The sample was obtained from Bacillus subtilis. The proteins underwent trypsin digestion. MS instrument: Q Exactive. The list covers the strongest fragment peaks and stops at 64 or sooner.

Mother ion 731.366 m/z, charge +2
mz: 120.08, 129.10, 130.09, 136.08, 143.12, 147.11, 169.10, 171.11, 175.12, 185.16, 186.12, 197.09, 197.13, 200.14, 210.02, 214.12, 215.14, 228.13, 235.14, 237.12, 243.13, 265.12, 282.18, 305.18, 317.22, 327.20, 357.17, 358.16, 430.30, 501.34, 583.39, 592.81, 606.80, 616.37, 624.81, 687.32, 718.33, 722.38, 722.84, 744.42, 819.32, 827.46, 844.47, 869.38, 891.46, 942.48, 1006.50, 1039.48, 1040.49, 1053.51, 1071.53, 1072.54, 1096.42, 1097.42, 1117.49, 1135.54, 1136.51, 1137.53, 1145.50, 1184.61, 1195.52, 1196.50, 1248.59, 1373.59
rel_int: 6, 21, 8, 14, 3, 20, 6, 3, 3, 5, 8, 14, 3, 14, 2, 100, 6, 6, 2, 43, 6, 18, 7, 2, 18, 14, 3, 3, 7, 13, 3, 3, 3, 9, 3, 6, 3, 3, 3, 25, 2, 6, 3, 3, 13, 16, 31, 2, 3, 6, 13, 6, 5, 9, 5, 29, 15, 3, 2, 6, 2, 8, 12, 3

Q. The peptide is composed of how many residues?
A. Residues: 14.

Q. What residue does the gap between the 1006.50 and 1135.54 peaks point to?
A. The residue mass of glutamate (E) is 129.04, which matches the gap of 129.04.

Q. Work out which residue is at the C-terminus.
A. K, lysine.

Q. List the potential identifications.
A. {"VNIEDM[Oxidation]GADALGIK": "99%"}

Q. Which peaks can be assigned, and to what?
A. b2 (214.12), y10 (1006.50), y11 (1135.54), y8 (744.42), y1-H2O (129.10), y1 (147.11), y3 (317.22), b3 (327.20), b2-NH3 (197.09), internal NI-CO (200.14), y11-CH4SO (1071.53), y9 (891.46), y5 (501.34), y6 (616.37), a2 (186.12), y1-NH3 (130.09), y4 (430.30), internal IE (243.13), internal NI (228.13), y12-CH4SO (1184.61), internal IE-CO (215.14), y9-CH4SO (827.46), internal IED (358.16), internal NIE (357.17), y12-CH4SO^2 (592.81), internal LG-CO (143.12), prec-NH3^2 (722.84), y12^2 (624.81), internal LG (171.11), b11 (1145.50)

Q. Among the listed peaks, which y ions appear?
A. y1, y3, y4, y5, y6, y8, y9, y10, y11 and y12.